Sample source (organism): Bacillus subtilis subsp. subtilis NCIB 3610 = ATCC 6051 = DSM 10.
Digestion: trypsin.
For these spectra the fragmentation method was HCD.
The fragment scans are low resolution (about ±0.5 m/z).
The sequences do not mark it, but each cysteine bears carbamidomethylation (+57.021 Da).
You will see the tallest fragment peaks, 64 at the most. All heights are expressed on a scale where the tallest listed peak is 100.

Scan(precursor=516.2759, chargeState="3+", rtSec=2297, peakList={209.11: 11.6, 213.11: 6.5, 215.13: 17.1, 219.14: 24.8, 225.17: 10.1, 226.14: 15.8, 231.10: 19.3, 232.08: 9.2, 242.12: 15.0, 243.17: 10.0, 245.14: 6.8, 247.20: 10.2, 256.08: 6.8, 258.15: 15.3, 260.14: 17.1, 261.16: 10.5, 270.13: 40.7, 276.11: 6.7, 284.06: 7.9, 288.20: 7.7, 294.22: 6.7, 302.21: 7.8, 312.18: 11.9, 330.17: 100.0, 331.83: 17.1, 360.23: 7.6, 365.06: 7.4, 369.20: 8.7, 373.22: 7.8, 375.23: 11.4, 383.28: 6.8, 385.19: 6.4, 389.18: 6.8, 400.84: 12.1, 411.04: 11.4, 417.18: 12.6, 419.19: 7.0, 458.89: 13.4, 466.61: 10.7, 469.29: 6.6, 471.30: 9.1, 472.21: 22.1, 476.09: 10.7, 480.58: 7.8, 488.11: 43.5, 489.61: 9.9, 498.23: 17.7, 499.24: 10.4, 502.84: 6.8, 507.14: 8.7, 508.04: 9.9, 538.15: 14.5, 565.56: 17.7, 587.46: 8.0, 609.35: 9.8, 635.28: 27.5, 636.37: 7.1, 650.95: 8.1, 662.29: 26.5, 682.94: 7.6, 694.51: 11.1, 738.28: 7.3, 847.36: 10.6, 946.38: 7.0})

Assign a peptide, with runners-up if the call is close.
1. ELSVLAGNQPYVEK, probability 98%

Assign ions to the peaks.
{"a2 or b4^2+": 215.13, "b2-H2O": 225.17, "y2-H2O": 258.15, "y4^2+": 270.13, "y2": 276.11, "a3": 302.21, "b3-H2O": 312.18, "b3": 330.17, "y3": 375.23, "y4": 538.15, "y11^2+": 609.35, "y5": 635.28}

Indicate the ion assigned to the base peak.
The peak at m/z 330.17 comes from b3, that is, the first 3 residues (ELS), charge 1+.

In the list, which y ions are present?
y2, y3, y4, y5 and y11.

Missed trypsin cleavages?
No, none.